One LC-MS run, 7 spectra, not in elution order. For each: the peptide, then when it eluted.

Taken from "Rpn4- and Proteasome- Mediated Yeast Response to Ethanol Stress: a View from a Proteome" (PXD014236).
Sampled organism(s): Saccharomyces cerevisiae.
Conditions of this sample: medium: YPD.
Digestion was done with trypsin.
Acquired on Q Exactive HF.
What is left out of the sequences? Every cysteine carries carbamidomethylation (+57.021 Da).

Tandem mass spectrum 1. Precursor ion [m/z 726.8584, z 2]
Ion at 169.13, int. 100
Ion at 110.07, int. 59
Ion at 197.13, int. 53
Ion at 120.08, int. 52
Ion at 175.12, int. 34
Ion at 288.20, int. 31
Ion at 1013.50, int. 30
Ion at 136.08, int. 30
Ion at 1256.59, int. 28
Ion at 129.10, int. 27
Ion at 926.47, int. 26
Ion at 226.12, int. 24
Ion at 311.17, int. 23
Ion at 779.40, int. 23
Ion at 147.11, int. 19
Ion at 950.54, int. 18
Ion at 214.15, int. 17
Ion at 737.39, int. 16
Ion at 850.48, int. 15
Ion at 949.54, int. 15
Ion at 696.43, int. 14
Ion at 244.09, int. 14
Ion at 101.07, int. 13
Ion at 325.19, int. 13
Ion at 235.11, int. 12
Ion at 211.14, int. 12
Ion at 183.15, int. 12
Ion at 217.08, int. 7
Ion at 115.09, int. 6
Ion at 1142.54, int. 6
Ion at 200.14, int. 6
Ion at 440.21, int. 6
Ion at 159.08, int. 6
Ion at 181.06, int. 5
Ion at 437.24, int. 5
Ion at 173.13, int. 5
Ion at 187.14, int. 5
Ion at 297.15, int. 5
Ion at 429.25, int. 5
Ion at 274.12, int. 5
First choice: PVNESFGFTGELR
Certainty: near certain, 99%
Ions assigned:
Ion at 169.13, int. 100 "a2"
Ion at 110.07, int. 59 "n/a"
Ion at 197.13, int. 53 "b2"
Ion at 120.08, int. 52 "immonium F"
Ion at 175.12, int. 34 "y1"
Ion at 288.20, int. 31 "y2"
Ion at 1013.50, int. 30 "y9"
Ion at 136.08, int. 30 "n/a"
Ion at 1256.59, int. 28 "y11"
Ion at 129.10, int. 27 "n/a"
Ion at 926.47, int. 26 "y8"
Ion at 226.12, int. 24 "n/a"
Ion at 311.17, int. 23 "b3"
Ion at 779.40, int. 23 "y7"
Ion at 147.11, int. 19 "n/a"
Ion at 950.54, int. 18 "n/a"
Ion at 214.15, int. 17 "n/a"
Ion at 737.39, int. 16 "n/a"
Ion at 850.48, int. 15 "n/a"
Ion at 949.54, int. 15 "n/a"
Ion at 696.43, int. 14 "n/a"
Ion at 244.09, int. 14 "internal-NE"
Ion at 101.07, int. 13 "n/a"
Ion at 325.19, int. 13 "n/a"
Ion at 235.11, int. 12 "internal-SF"
Ion at 211.14, int. 12 "n/a"
Ion at 183.15, int. 12 "n/a"
Ion at 217.08, int. 7 "internal-ES"
Ion at 115.09, int. 6 "n/a"
Ion at 1142.54, int. 6 "y10"
Ion at 200.14, int. 6 "n/a"
Ion at 440.21, int. 6 "b4"
Ion at 159.08, int. 6 "internal-TG"
Ion at 181.06, int. 5 "n/a"
Ion at 437.24, int. 5 "n/a"
Ion at 173.13, int. 5 "n/a"
Ion at 187.14, int. 5 "n/a"
Ion at 297.15, int. 5 "n/a"
Ion at 429.25, int. 5 "n/a"
Ion at 274.12, int. 5 "n/a"
RT (min): 68.0

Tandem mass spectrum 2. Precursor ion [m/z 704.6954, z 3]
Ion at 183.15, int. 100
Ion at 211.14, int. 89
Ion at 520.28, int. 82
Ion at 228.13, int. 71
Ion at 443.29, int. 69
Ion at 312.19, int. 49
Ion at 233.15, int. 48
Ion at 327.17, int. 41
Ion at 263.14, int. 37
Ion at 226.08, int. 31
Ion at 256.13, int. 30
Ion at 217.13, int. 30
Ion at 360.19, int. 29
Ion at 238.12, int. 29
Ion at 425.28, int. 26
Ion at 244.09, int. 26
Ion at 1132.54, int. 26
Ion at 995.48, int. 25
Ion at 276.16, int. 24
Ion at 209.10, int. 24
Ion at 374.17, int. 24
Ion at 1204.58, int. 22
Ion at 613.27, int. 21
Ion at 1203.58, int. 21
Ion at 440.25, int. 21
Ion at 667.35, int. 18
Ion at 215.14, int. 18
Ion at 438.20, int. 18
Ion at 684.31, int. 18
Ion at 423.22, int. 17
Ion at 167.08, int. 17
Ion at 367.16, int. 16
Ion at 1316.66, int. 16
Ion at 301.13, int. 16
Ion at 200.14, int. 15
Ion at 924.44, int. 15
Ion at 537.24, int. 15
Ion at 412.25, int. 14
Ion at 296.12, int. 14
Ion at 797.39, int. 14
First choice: INEPSAALLAHAEQFPFEK
Certainty: near certain, 99%
Ions assigned:
Ion at 183.15, int. 100 "n/a"
Ion at 211.14, int. 89 "n/a"
Ion at 520.28, int. 82 "y4"
Ion at 228.13, int. 71 "b2"
Ion at 443.29, int. 69 "n/a"
Ion at 312.19, int. 49 "n/a"
Ion at 233.15, int. 48 "n/a"
Ion at 327.17, int. 41 "internal-PSAA"
Ion at 263.14, int. 37 "n/a"
Ion at 226.08, int. 31 "n/a"
Ion at 256.13, int. 30 "internal-PSA"
Ion at 217.13, int. 30 "n/a"
Ion at 360.19, int. 29 "n/a"
Ion at 238.12, int. 29 "internal-PSA-H2O"
Ion at 425.28, int. 26 "n/a"
Ion at 244.09, int. 26 "n/a"
Ion at 1132.54, int. 26 "y9"
Ion at 995.48, int. 25 "y8"
Ion at 276.16, int. 24 "y2"
Ion at 209.10, int. 24 "n/a"
Ion at 374.17, int. 24 "internal-PFE"
Ion at 1204.58, int. 22 "y10 iso1"
Ion at 613.27, int. 21 "n/a"
Ion at 1203.58, int. 21 "y10"
Ion at 440.25, int. 21 "internal-PSAAL"
Ion at 667.35, int. 18 "y5"
Ion at 215.14, int. 18 "n/a"
Ion at 438.20, int. 18 "n/a"
Ion at 684.31, int. 18 "n/a"
Ion at 423.22, int. 17 "y3"
Ion at 167.08, int. 17 "n/a"
Ion at 367.16, int. 16 "n/a"
Ion at 1316.66, int. 16 "y11"
Ion at 301.13, int. 16 "n/a"
Ion at 200.14, int. 15 "a2"
Ion at 924.44, int. 15 "y7"
Ion at 537.24, int. 15 "n/a"
Ion at 412.25, int. 14 "n/a"
Ion at 296.12, int. 14 "n/a"
Ion at 797.39, int. 14 "n/a"
RT (min): 79.9

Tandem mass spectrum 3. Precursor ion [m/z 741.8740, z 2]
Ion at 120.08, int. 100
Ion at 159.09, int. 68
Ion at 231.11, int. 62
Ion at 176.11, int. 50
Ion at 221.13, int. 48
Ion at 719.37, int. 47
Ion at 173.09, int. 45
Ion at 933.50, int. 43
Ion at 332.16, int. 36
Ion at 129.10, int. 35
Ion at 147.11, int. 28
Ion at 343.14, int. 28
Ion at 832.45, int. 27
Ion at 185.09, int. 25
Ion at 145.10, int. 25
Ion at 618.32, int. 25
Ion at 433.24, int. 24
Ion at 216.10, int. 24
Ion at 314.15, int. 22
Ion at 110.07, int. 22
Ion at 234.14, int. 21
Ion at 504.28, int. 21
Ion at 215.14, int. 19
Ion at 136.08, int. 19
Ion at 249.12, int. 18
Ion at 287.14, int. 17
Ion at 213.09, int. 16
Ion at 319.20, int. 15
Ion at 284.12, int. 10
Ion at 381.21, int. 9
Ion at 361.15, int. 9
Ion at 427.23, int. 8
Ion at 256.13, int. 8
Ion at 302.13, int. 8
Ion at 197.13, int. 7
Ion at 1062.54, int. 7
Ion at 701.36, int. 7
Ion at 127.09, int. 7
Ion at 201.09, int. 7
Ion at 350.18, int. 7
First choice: FTTAETITNANTAK
Certainty: near certain, 99%
Ions assigned:
Ion at 120.08, int. 100 "immonium F"
Ion at 159.09, int. 68 "n/a"
Ion at 231.11, int. 62 "b2-H2O"
Ion at 176.11, int. 50 "n/a"
Ion at 221.13, int. 48 "a2"
Ion at 719.37, int. 47 "y7"
Ion at 173.09, int. 45 "internal-TA"
Ion at 933.50, int. 43 "y9"
Ion at 332.16, int. 36 "b3-H2O"
Ion at 129.10, int. 35 "y1-H2O"
Ion at 147.11, int. 28 "y1"
Ion at 343.14, int. 28 "n/a"
Ion at 832.45, int. 27 "y8"
Ion at 185.09, int. 25 "n/a"
Ion at 145.10, int. 25 "internal-TA-CO"
Ion at 618.32, int. 25 "y6"
Ion at 433.24, int. 24 "y4"
Ion at 216.10, int. 24 "internal-TN"
Ion at 314.15, int. 22 "n/a"
Ion at 110.07, int. 22 "n/a"
Ion at 234.14, int. 21 "n/a"
Ion at 504.28, int. 21 "y5"
Ion at 215.14, int. 19 "internal-TI"
Ion at 136.08, int. 19 "n/a"
Ion at 249.12, int. 18 "b2"
Ion at 287.14, int. 17 "internal-TNA"
Ion at 213.09, int. 16 "n/a"
Ion at 319.20, int. 15 "y3"
Ion at 284.12, int. 10 "internal-TAE-H2O"
Ion at 381.21, int. 9 "n/a"
Ion at 361.15, int. 9 "n/a"
Ion at 427.23, int. 8 "n/a"
Ion at 256.13, int. 8 "n/a"
Ion at 302.13, int. 8 "internal-TAE"
Ion at 197.13, int. 7 "internal-TI-H2O"
Ion at 1062.54, int. 7 "y10"
Ion at 701.36, int. 7 "y7-H2O"
Ion at 127.09, int. 7 "n/a"
Ion at 201.09, int. 7 "internal-AE"
Ion at 350.18, int. 7 "n/a"
RT (min): 41.4

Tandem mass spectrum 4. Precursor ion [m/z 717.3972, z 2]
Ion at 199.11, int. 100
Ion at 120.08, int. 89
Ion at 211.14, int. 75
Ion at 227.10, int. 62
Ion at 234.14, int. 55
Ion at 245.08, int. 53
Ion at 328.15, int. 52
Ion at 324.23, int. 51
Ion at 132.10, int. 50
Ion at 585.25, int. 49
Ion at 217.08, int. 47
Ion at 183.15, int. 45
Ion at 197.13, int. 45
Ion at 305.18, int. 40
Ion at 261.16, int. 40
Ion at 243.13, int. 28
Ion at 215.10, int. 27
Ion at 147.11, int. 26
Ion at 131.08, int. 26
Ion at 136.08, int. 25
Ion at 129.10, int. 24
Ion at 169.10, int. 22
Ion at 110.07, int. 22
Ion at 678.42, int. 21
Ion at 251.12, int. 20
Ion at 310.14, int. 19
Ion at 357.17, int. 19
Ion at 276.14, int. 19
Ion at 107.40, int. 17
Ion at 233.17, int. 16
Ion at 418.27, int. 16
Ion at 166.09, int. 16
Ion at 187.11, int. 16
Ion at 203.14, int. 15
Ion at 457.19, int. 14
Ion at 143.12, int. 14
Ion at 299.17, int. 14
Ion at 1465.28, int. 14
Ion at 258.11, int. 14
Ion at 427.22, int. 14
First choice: VDPETTLFLIASK
Certainty: near certain, 99%
Ions assigned:
Ion at 199.11, int. 100 "n/a"
Ion at 120.08, int. 89 "immonium F"
Ion at 211.14, int. 75 "n/a"
Ion at 227.10, int. 62 "n/a"
Ion at 234.14, int. 55 "y2"
Ion at 245.08, int. 53 "n/a"
Ion at 328.15, int. 52 "internal-PET"
Ion at 324.23, int. 51 "n/a"
Ion at 132.10, int. 50 "n/a"
Ion at 585.25, int. 49 "n/a"
Ion at 217.08, int. 47 "n/a"
Ion at 183.15, int. 45 "n/a"
Ion at 197.13, int. 45 "n/a"
Ion at 305.18, int. 40 "y3"
Ion at 261.16, int. 40 "n/a"
Ion at 243.13, int. 28 "n/a"
Ion at 215.10, int. 27 "b2"
Ion at 147.11, int. 26 "y1"
Ion at 131.08, int. 26 "n/a"
Ion at 136.08, int. 25 "n/a"
Ion at 129.10, int. 24 "y1-H2O"
Ion at 169.10, int. 22 "n/a"
Ion at 110.07, int. 22 "n/a"
Ion at 678.42, int. 21 "y6"
Ion at 251.12, int. 20 "n/a"
Ion at 310.14, int. 19 "internal-PET-H2O"
Ion at 357.17, int. 19 "n/a"
Ion at 276.14, int. 19 "n/a"
Ion at 107.40, int. 17 "n/a"
Ion at 233.17, int. 16 "n/a"
Ion at 418.27, int. 16 "y4"
Ion at 166.09, int. 16 "n/a"
Ion at 187.11, int. 16 "a2"
Ion at 203.14, int. 15 "n/a"
Ion at 457.19, int. 14 "n/a"
Ion at 143.12, int. 14 "n/a"
Ion at 299.17, int. 14 "n/a"
Ion at 1465.28, int. 14 "n/a"
Ion at 258.11, int. 14 "n/a"
Ion at 427.22, int. 14 "n/a"
RT (min): 94.6

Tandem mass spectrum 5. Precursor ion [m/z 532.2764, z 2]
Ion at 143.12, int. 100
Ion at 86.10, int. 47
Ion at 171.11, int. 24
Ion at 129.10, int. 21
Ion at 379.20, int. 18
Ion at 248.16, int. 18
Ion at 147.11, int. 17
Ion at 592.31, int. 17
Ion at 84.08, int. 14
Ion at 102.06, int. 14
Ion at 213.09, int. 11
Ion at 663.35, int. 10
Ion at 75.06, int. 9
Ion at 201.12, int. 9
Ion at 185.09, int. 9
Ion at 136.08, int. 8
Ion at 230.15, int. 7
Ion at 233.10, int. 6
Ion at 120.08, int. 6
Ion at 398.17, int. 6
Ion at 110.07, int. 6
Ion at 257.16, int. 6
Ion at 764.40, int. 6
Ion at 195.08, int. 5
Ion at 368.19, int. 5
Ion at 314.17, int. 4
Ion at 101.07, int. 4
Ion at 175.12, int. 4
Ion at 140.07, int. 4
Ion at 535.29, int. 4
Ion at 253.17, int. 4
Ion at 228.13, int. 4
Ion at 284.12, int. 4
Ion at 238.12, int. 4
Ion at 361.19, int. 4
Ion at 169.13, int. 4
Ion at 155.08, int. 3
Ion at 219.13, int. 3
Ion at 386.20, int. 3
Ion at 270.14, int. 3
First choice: GIETAGGVMTK
Certainty: near certain, 99%
Ions assigned:
Ion at 143.12, int. 100 "a2"
Ion at 86.10, int. 47 "immonium L/I"
Ion at 171.11, int. 24 "b2"
Ion at 129.10, int. 21 "y1-H2O"
Ion at 379.20, int. 18 "y3"
Ion at 248.16, int. 18 "y2"
Ion at 147.11, int. 17 "y1"
Ion at 592.31, int. 17 "y6"
Ion at 84.08, int. 14 "immonium K-NH3"
Ion at 102.06, int. 14 "immonium E"
Ion at 213.09, int. 11 "n/a"
Ion at 663.35, int. 10 "y7"
Ion at 75.06, int. 9 "n/a"
Ion at 201.12, int. 9 "n/a"
Ion at 185.09, int. 9 "n/a"
Ion at 136.08, int. 8 "n/a"
Ion at 230.15, int. 7 "y2-H2O"
Ion at 233.10, int. 6 "internal-MT"
Ion at 120.08, int. 6 "n/a"
Ion at 398.17, int. 6 "n/a"
Ion at 110.07, int. 6 "n/a"
Ion at 257.16, int. 6 "n/a"
Ion at 764.40, int. 6 "y8"
Ion at 195.08, int. 5 "n/a"
Ion at 368.19, int. 5 "n/a"
Ion at 314.17, int. 4 "n/a"
Ion at 101.07, int. 4 "n/a"
Ion at 175.12, int. 4 "n/a"
Ion at 140.07, int. 4 "n/a"
Ion at 535.29, int. 4 "y5"
Ion at 253.17, int. 4 "n/a"
Ion at 228.13, int. 4 "n/a"
Ion at 284.12, int. 4 "n/a"
Ion at 238.12, int. 4 "n/a"
Ion at 361.19, int. 4 "y3-H2O"
Ion at 169.13, int. 4 "n/a"
Ion at 155.08, int. 3 "n/a"
Ion at 219.13, int. 3 "n/a"
Ion at 386.20, int. 3 "n/a"
Ion at 270.14, int. 3 "n/a"
RT (min): 38.3

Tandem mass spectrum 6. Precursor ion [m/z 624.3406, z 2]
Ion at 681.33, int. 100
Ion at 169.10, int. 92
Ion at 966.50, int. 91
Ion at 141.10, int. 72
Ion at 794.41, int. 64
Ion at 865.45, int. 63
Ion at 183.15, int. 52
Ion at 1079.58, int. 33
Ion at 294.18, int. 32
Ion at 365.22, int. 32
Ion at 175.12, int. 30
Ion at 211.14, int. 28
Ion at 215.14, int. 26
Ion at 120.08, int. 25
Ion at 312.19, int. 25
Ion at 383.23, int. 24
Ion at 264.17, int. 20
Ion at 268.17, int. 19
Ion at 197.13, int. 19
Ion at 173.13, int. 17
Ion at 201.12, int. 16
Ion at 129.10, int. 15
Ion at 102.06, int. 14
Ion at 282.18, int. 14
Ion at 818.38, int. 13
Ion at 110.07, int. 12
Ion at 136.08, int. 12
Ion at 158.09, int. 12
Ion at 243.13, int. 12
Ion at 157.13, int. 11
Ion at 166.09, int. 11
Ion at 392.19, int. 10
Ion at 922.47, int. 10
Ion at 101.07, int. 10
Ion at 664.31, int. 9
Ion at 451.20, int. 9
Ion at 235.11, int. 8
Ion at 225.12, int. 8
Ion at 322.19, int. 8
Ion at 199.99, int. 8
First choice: APLTAIGSQSFR
Certainty: near certain, 99%
Ions assigned:
Ion at 681.33, int. 100 "y6"
Ion at 169.10, int. 92 "b2"
Ion at 966.50, int. 91 "y9"
Ion at 141.10, int. 72 "a2"
Ion at 794.41, int. 64 "y7"
Ion at 865.45, int. 63 "y8"
Ion at 183.15, int. 52 "internal-PL-CO"
Ion at 1079.58, int. 33 "y10"
Ion at 294.18, int. 32 "internal-PLT-H2O"
Ion at 365.22, int. 32 "b4-H2O"
Ion at 175.12, int. 30 "y1"
Ion at 211.14, int. 28 "internal-PL"
Ion at 215.14, int. 26 "internal-LT"
Ion at 120.08, int. 25 "immonium F"
Ion at 312.19, int. 25 "internal-PLT"
Ion at 383.23, int. 24 "b4"
Ion at 264.17, int. 20 "b3-H2O"
Ion at 268.17, int. 19 "n/a"
Ion at 197.13, int. 19 "internal-LT-H2O"
Ion at 173.13, int. 17 "n/a"
Ion at 201.12, int. 16 "n/a"
Ion at 129.10, int. 15 "n/a"
Ion at 102.06, int. 14 "n/a"
Ion at 282.18, int. 14 "b3"
Ion at 818.38, int. 13 "n/a"
Ion at 110.07, int. 12 "n/a"
Ion at 136.08, int. 12 "n/a"
Ion at 158.09, int. 12 "y1-NH3"
Ion at 243.13, int. 12 "n/a"
Ion at 157.13, int. 11 "n/a"
Ion at 166.09, int. 11 "n/a"
Ion at 392.19, int. 10 "y3-NH3"
Ion at 922.47, int. 10 "n/a"
Ion at 101.07, int. 10 "immonium Q"
Ion at 664.31, int. 9 "y6-NH3"
Ion at 451.20, int. 9 "n/a"
Ion at 235.11, int. 8 "internal-SF"
Ion at 225.12, int. 8 "n/a"
Ion at 322.19, int. 8 "y2"
Ion at 199.99, int. 8 "n/a"
RT (min): 55.9

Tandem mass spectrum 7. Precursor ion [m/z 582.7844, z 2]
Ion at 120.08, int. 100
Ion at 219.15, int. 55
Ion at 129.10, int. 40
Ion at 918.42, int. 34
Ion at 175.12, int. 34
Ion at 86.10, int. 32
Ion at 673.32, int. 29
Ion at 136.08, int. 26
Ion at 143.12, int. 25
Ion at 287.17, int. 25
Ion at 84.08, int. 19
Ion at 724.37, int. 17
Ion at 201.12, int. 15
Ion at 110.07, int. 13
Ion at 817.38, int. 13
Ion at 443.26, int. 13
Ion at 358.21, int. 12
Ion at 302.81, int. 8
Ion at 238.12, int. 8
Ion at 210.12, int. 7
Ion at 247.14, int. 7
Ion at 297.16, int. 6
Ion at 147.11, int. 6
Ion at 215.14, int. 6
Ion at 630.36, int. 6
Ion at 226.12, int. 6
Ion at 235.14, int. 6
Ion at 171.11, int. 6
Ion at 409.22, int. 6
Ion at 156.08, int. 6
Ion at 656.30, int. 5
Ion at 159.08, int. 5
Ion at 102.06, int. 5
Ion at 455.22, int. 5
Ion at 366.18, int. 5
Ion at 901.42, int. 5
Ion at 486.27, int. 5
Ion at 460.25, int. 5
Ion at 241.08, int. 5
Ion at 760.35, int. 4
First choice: FVTGSPNGTER
Certainty: near certain, 99%
Ions assigned:
Ion at 120.08, int. 100 "immonium F"
Ion at 219.15, int. 55 "a2"
Ion at 129.10, int. 40 "n/a"
Ion at 918.42, int. 34 "y9"
Ion at 175.12, int. 34 "y1"
Ion at 86.10, int. 32 "n/a"
Ion at 673.32, int. 29 "y6"
Ion at 136.08, int. 26 "n/a"
Ion at 143.12, int. 25 "n/a"
Ion at 287.17, int. 25 "n/a"
Ion at 84.08, int. 19 "n/a"
Ion at 724.37, int. 17 "n/a"
Ion at 201.12, int. 15 "internal-VT"
Ion at 110.07, int. 13 "n/a"
Ion at 817.38, int. 13 "y8"
Ion at 443.26, int. 13 "n/a"
Ion at 358.21, int. 12 "n/a"
Ion at 302.81, int. 8 "n/a"
Ion at 238.12, int. 8 "n/a"
Ion at 210.12, int. 7 "n/a"
Ion at 247.14, int. 7 "b2"
Ion at 297.16, int. 6 "n/a"
Ion at 147.11, int. 6 "n/a"
Ion at 215.14, int. 6 "n/a"
Ion at 630.36, int. 6 "n/a"
Ion at 226.12, int. 6 "n/a"
Ion at 235.14, int. 6 "n/a"
Ion at 171.11, int. 6 "n/a"
Ion at 409.22, int. 6 "n/a"
Ion at 156.08, int. 6 "n/a"
Ion at 656.30, int. 5 "y6-NH3"
Ion at 159.08, int. 5 "internal-TG"
Ion at 102.06, int. 5 "immonium E"
Ion at 455.22, int. 5 "n/a"
Ion at 366.18, int. 5 "n/a"
Ion at 901.42, int. 5 "n/a"
Ion at 486.27, int. 5 "n/a"
Ion at 460.25, int. 5 "n/a"
Ion at 241.08, int. 5 "n/a"
Ion at 760.35, int. 4 "b8"
RT (min): 29.9